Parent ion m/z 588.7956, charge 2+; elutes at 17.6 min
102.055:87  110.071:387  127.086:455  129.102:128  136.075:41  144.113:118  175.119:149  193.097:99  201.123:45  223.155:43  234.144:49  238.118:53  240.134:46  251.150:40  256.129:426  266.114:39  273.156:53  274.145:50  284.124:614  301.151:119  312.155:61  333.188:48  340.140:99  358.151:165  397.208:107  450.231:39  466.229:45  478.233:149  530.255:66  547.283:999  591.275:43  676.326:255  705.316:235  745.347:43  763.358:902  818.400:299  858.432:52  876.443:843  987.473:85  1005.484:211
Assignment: [Carbamyl]-KELSEPSSTR (99%)
Molecular formula: C47H81N15O20; Monoisotopic mass: 1175.5782 Da; Mass error: -1.3 ppm; Measured neutral mass: 1175.577 Da; Order not fixed by the main ion series: S7-T9
Peaks accounted for: 175.119 (y1); 450.231 (y4); 547.283 (y5); 274.145 (y5(2+)); 676.326 (y6); 763.358 (y7); 876.443 (y8); 1005.484 (y9); 301.151 (b2); 530.255 (y5-17); 745.347 (y7-18); 858.432 (y8-18); 987.473 (y9-18); 284.124 (b2-17); 397.208 (b3-17); 144.113 (a1); 273.156 (a2); 201.123 (int(LS)); 102.055 (E immonium)

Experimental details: Organism: Homo sapiens. Sample conditions: clinical group: histologically normal; time: adult; material: liver; extract: SDS-PAGE gel protein fractionation; method: gel fractionation, LTQ Orbitrap Velos; fraction: 21. Protease for the digest: trypsin. The data were collected using HCD fragmentation.